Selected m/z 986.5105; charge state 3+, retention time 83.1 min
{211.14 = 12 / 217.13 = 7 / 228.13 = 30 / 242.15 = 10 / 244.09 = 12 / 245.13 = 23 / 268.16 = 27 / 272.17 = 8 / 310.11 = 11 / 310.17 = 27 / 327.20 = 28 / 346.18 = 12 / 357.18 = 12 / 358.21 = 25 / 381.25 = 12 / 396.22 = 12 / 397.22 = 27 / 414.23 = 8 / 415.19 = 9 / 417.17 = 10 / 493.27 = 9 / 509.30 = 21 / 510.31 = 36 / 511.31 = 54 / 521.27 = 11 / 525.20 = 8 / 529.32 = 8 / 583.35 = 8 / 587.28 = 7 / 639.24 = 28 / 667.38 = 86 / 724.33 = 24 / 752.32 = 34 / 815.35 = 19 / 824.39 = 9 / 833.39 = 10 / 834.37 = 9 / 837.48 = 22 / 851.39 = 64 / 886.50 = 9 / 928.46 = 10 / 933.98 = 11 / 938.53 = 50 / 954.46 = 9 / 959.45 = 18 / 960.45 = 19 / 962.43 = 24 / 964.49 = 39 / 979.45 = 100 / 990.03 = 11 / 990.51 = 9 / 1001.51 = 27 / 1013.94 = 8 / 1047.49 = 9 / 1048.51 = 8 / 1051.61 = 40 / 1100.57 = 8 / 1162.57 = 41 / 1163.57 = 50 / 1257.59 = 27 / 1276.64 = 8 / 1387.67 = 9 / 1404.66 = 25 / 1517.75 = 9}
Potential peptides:
1. (+57.02)-HDSQNLVQPGFDGLNNLITGLPFLYK - 0.15
2. H(+57.02)DSQNLVQPGFDGLNNLITGLPFLYK - 0.15
3. HD(+57.02)SQNLVQPGFDGLNNLITGLPFLYK - 0.05
Ion assignments, taking the likeliest candidate:
211.14 int LP
217.13 int PF-28
228.13 int NL
245.13 int PF
268.16 int GLP
310.11 b2
310.17 y2
327.20 int NLV
358.21 int LPF
417.17 int PGFD
521.27 int PFLY
525.20 b4
587.28 int PGFDGL
639.24 b5
667.38 y5
724.33 a6
752.32 b6
834.37 b7-17
837.48 y7
851.39 b7
938.53 y8
962.43 b8-17
979.45 b8
990.03 y18^2
1051.61 y9

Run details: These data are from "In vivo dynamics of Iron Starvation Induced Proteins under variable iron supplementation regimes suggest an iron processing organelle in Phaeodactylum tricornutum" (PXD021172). Source organism: Phaeodactylum tricornutum. Conditions of this sample: material: cells. The protease here was trypsin. Measured on Q Exactive Plus.